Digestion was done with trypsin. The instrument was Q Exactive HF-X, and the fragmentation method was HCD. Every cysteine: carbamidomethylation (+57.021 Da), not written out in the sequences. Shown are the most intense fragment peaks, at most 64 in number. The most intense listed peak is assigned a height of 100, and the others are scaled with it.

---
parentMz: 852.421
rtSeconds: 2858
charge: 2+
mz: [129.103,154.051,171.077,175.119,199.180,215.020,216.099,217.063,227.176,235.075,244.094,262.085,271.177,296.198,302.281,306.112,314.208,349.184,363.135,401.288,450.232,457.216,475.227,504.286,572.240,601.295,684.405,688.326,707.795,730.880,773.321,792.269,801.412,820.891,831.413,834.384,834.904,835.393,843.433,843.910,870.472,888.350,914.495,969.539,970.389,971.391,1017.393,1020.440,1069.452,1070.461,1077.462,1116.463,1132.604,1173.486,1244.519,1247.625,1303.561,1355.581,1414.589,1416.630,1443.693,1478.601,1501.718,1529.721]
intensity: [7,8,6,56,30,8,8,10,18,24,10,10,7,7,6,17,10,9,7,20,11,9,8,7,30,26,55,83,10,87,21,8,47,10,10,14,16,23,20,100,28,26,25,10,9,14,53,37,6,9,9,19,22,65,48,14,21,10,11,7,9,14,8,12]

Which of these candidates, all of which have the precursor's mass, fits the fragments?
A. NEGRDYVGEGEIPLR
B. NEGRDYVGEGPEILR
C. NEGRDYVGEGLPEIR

It's B: NEGRDYVGEGPEILR.

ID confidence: 99%
Peak identities:
- 843.910: precursor-NH3++
- 730.880: y13++
- 175.119: y1+
- 684.405: y6+
- 1020.440: b9+
- 199.180: internal-IL-CO
- 572.240: b5+
- 870.472: y8+
- 1132.604: y10+
- 1303.561: b12+
- 401.288: y3+
- 227.176: internal-IL
- 1247.625: y11+
- 834.384: b7+
- 1529.721: b14+
- 969.539: y9+
- 244.094: b2+
- 457.216: b4+
- 1077.462: b10+
- 216.099: a2+
- 1416.630: b13+
- 271.177: y2-NH3+